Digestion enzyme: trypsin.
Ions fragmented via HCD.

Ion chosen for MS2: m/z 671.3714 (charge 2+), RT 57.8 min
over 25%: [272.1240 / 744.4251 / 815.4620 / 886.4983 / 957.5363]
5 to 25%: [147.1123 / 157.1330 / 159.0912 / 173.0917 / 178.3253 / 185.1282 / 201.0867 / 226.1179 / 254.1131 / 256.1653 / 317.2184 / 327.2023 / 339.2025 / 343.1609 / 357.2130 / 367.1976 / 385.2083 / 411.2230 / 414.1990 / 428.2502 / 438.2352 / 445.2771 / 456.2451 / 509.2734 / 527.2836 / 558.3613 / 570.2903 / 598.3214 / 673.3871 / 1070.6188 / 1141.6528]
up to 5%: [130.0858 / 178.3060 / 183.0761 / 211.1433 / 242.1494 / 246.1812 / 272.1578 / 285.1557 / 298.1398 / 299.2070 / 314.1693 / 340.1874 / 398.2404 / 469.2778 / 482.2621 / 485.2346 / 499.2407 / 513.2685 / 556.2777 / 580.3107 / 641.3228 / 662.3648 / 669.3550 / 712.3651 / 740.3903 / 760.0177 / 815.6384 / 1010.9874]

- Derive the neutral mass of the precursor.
  Computed: 1340.728 Da. Method: (m/z − 1.00728) × 2.

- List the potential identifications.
  EAALAAAADLQAVK (near certain, 99%)

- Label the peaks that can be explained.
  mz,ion
147.1123,y1
246.1812,y2
317.2184,y3
445.2771,y4
558.3613,y5
673.3871,y6
744.4251,y7
815.4620,y8
886.4983,y9
957.5363,y10
1070.6188,y11
1141.6528,y12
201.0867,b2
272.1240,b3
385.2083,b4
456.2451,b5
527.2836,b6
598.3214,b7
669.3550,b8
130.0858,y1-NH3
299.2070,y3-H2O
428.2502,y4-NH3
183.0761,b2-H2O
254.1131,b3-H2O
367.1976,b4-H2O
438.2352,b5-H2O
509.2734,b6-H2O
580.3107,b7-H2O
173.0917,a2
357.2130,a4
662.3648,p-H2O^2+
157.1330,internal-AL-CO
185.1282,internal-AL
242.1494,internal-LQ
256.1653,internal-AAL
285.1557,internal-AAAA
327.2023,internal-AALA

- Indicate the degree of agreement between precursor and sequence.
  The calculated m/z comes out at 671.3723, for an error of -1.3 ppm.

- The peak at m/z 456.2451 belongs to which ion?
  m/z 456.2451, ion b5, the first 5 residues (EAALA), charge 1+.

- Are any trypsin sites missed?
  No, none.

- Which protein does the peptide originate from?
  K Homology domain-containing protein (AAT19DRAFT_13109, A0A2T0ADL2, Rhodotorula toruloides), residues 1126 to 1139; number of other genes with the same peptide: 1.